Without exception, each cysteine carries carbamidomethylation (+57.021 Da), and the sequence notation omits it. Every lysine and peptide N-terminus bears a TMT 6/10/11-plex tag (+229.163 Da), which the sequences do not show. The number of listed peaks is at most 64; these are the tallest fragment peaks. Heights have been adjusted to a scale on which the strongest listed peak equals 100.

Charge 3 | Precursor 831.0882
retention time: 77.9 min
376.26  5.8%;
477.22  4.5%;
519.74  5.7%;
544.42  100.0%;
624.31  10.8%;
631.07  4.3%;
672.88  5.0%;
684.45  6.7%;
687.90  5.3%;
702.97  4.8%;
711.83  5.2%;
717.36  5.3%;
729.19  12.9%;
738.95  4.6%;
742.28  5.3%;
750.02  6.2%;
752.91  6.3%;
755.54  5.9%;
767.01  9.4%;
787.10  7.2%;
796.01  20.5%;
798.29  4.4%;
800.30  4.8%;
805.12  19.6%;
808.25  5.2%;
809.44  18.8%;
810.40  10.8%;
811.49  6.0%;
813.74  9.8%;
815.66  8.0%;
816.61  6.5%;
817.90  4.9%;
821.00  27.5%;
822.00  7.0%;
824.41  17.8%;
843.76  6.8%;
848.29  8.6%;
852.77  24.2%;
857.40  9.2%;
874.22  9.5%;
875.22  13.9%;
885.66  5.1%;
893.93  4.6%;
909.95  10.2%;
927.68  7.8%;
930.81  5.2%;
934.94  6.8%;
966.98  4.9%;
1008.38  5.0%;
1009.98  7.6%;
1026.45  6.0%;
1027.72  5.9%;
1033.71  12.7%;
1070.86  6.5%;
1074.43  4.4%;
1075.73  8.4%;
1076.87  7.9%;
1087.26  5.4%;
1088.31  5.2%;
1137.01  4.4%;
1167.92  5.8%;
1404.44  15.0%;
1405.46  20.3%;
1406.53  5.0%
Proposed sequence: DRPLNFDPCCISYFTK, very high, 99%
Modifications: only the fixed ones | Chemical formula: C106[13C]8H173N25[15N]2O31S2 | Calculated mass: 2490.2441 Da | Error: -0.5 ppm | Share of listed intensity explained: 35% | Species: Mus musculus | Observed mass: 2490.243 Da
Peaks accounted for: y1 = 376.26 | y2 = 477.22 | b7^2+ = 544.42 | y3 = 624.31 | b9^2+ = 672.88 | b10^2+ = 752.91 | b5-NH3 = 808.25 | b11^2+ = 809.44 | b12^2+ = 852.77 | y5-NH3 = 857.40 | y5 = 874.22 | b7 = 1087.26 | y9 = 1404.44

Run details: Taxonomy: Mus musculus. Digestion: trypsin. Spectra were acquired by CID fragmentation. Expect fragment mass errors of up to 0.5 m/z.